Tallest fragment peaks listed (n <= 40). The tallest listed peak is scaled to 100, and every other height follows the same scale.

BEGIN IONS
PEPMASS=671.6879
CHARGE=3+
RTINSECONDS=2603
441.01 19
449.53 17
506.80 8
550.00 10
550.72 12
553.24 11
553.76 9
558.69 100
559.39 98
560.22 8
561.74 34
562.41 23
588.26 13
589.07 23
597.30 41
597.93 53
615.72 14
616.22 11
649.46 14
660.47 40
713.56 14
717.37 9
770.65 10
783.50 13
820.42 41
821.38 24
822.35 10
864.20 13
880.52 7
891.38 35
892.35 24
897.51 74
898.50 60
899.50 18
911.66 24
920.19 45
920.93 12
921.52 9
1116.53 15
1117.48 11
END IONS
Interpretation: FVRLPVANPQACENWLR, probability 99%
Modified residues: none
Formula: C91H141N27O23S
Monoisotopic mass: 2012.0414 Da
Cleavages seen: 8 of 16
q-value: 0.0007
Species: Homo sapiens
Order not fixed by the main ion series: F1-A7, P9-Q10, W15-L16
Annotation: [(449.53, "b8^2"), (558.69, "y9^2"), (561.74, "b10^2"), (588.26, "y4"), (597.30, "b11^2"), (615.72, "y10^2"), (713.56, "b13^2"), (717.37, "y5"), (770.65, "b14^2"), (783.50, "b7"), (820.42, "y6"), (821.38, "y6 isotope"), (880.52, "b8-NH3"), (891.38, "y7"), (892.35, "y7 isotope"), (897.51, "b8"), (920.19, "b16^2"), (1116.53, "y9"), (1117.48, "y9 isotope")]

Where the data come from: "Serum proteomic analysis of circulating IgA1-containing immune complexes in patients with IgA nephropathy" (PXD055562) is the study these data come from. The sample is from Homo sapiens. The sample: material: blood serum; extract: polymeric IgA1 fraction. Enzyme: trypsin. Note that the instrument was LTQ Orbitrap Velos. Fragment masses are of low resolution, good to about 0.5 m/z.